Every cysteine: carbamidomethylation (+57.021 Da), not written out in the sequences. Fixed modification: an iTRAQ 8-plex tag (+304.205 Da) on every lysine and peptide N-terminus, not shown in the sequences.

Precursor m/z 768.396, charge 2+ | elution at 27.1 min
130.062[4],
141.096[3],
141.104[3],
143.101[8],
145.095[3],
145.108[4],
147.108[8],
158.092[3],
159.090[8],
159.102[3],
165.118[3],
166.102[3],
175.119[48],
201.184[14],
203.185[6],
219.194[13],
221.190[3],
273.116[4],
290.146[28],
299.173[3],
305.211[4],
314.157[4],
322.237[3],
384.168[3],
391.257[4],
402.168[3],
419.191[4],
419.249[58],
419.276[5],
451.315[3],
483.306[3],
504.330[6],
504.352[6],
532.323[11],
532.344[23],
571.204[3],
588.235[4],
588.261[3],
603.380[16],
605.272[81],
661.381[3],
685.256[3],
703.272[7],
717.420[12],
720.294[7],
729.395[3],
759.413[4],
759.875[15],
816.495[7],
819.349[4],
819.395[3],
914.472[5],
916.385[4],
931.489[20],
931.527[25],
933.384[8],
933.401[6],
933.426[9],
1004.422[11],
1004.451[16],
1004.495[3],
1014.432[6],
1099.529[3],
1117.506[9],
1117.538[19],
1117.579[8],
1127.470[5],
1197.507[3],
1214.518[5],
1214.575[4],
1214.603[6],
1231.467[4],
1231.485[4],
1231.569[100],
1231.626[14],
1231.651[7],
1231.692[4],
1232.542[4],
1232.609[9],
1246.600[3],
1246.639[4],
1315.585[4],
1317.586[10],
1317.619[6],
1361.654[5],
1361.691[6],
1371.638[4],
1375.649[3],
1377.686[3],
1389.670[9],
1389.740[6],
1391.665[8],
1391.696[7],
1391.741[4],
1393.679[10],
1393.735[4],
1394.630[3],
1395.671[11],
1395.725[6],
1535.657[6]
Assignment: NLANVDWEDR (99%)
Modifications: only the fixed ones | Explained intensity: 48% | Source protein: Glutamate receptor (GRIN2B, A0ABI7ZEL8) | Residues: 1200-1209 | Organism: Felis catus | Neutral mass: 1534.777 Da | Stretches of unproven order: none
Fragment annotation:
y1-NH3	158.092
W immonium	159.090
y1	175.119
y2-NH3	273.116
y2	290.146
LAN internal	299.173
tag ion	305.211
a1	391.257
y3-NH3	402.168
y3	419.191
b1	419.249
a2	504.352
b2	532.344
y4-NH3	588.235
b3	603.380
y4	605.272
y5-NH3	703.272
b4	717.420
y5	720.294
prec-NH3++	759.875
b5	816.495
y6	819.349
b6-NH3	914.472
y7-NH3	916.385
b6	931.527
y7	933.401
y8	1004.451
y9-H2O	1099.529
y9	1117.538
b7	1117.579
b8	1246.639
b9	1361.654

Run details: Derived from Felis catus. The sample: time: 7 days post-infection. Proteolytic enzyme: trypsin. Instrument used: TripleTOF 5600.